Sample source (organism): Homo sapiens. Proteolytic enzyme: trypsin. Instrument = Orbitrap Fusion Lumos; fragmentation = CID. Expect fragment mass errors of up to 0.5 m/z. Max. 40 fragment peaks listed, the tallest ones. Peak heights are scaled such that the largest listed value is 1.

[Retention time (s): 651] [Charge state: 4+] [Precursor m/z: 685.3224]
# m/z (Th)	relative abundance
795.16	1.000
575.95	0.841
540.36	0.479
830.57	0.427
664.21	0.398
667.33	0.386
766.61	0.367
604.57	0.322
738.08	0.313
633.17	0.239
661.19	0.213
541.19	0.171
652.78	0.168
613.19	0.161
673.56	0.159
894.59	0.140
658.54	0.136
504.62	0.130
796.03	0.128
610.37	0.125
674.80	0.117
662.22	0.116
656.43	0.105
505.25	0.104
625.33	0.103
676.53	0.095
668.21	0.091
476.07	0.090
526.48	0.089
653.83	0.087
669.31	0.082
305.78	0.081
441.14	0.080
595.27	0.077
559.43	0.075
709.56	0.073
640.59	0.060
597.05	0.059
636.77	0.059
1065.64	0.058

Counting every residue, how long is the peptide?
Residue count: 28.

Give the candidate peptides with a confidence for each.
1. [+229.1629]-HGGGGGGGGGAGAAGGGGGGENYDDPHK[+229.1629] [0.99]

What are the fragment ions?
y3++ 305.78 | b10++ 441.14 | b13++ 540.36 | y7++ 559.43 | b14++ 575.95 | y17+++ 597.05 | b15++ 604.57 | y3 610.37 | b16++ 633.17 | y20+++ 658.54 | y12++ or b20-H2O++ 738.08 | b8 766.61 | y14++ 795.16 | y15++ 830.57 | y17++ 894.59

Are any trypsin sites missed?
The peptide contains none.

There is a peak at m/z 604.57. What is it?
m/z 604.57 represents b15++, namely the first 15 residues (HGGGGGGGGGAGAAG), charge 2+.

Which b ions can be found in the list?
b8, b10, b13, b14, b15 and b16.